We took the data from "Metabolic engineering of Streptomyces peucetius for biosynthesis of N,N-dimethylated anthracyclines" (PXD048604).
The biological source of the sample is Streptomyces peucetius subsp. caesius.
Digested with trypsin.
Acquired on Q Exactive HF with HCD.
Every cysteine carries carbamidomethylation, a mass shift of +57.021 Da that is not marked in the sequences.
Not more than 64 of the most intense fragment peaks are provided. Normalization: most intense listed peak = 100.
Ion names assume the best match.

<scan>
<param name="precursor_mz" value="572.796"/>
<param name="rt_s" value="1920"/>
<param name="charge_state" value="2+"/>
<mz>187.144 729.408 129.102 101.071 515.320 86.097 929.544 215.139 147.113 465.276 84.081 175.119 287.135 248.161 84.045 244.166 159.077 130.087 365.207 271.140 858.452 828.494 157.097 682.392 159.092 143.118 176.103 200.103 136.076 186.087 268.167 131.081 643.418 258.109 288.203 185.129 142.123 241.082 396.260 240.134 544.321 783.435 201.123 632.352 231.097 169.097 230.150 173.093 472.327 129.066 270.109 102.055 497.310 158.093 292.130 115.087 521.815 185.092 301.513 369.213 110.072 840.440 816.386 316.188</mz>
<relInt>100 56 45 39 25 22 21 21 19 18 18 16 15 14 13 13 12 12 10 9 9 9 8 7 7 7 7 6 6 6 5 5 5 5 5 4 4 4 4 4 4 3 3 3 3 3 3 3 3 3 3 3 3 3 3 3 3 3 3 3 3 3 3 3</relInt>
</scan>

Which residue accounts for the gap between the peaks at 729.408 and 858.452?
The gap is 129.044, which matches glutamate (E), residue mass 129.043.

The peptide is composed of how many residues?
10 residues in total.

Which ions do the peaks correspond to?
  175.119 y1
  288.203 y2
  472.327 y4
  632.352 y5
  729.408 y6
  365.207 y6^2+
  858.452 y7
  159.077 b2
  287.135 b3
  158.093 y1-17
  840.440 y7-18
  270.109 b3-17
  131.081 a2
  84.045 imm(E-18)
  86.097 imm(L/I)
  101.071 imm(Q)
  102.055 imm(E)

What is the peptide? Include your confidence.
TGQEPCAILR - 99%